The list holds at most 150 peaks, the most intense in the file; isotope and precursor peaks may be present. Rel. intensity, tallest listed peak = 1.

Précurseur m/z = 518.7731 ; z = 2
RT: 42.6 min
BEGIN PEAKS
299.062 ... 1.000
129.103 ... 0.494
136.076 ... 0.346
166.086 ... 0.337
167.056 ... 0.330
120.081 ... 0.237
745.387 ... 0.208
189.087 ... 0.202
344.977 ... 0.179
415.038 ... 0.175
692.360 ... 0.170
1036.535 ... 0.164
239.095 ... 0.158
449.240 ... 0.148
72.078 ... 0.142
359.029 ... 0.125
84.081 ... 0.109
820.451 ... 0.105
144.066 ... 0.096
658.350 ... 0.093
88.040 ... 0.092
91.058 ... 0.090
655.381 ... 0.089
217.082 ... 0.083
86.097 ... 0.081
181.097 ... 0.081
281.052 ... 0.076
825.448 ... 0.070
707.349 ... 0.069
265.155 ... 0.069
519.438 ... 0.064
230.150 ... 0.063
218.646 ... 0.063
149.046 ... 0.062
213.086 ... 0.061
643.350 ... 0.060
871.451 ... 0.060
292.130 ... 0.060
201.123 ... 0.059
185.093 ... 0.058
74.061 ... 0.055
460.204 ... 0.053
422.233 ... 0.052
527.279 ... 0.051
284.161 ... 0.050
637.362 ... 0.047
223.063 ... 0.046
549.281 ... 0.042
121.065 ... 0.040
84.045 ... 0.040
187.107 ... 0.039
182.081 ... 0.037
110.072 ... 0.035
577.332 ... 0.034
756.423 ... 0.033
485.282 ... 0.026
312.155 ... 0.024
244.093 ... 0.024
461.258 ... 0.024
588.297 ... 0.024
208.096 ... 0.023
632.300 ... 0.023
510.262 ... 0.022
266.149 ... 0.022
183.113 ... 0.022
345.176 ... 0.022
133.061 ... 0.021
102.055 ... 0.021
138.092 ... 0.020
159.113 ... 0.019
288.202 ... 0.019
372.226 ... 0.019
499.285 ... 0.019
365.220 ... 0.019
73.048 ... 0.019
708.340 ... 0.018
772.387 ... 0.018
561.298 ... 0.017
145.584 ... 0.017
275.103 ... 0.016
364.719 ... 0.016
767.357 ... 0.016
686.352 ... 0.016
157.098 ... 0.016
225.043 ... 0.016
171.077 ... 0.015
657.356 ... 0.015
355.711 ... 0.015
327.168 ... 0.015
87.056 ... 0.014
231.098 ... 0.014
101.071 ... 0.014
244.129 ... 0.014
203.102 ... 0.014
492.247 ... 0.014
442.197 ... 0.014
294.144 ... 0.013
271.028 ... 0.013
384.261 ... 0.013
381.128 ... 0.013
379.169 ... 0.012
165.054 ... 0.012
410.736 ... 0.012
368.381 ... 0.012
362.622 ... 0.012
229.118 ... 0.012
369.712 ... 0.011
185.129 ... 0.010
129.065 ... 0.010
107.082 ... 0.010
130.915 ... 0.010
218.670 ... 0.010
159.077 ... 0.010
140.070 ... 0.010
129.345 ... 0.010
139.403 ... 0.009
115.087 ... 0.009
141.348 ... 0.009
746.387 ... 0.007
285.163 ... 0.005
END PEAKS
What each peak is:
- immonium T, 74.061
- immonium K-17, 84.081
- a1, 88.040
- immonium F, 120.081
- y1, 166.086
- a2, 189.087
- b2, 217.082
- y2, 265.155
- int PSV-18, 266.149
- int PSV, 284.161
- int PSV+i, 285.163
- b3-18, 327.168
- b3, 345.176
- int KDK, 372.226
- y7^2, 410.736
- b4-18, 442.197
- y4, 449.240
- b4, 460.204
- y8^2, 461.258
- precursor-17^2, 510.262
- y5, 577.332
- b5, 588.297
- y6, 692.360
- b7, 772.387
- y7, 820.451
- b8, 871.451
- precursor, 1036.535
Proposed sequence: DTKDKPSVF
P(correct): 0.90
Could also be: none
Modifications: none
Calculated mass: 1035.5237 Da
Precursor mass error: +7.7 ppm
Observed mass: 1035.532 Da

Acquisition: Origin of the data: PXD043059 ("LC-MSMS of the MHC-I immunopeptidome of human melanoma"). The sample under study is from Homo sapiens. Recorded for this sample: extract: MHC class I immunoprecipitated peptides. The peptides were measured without protease digestion. Which instrument? orbitrap.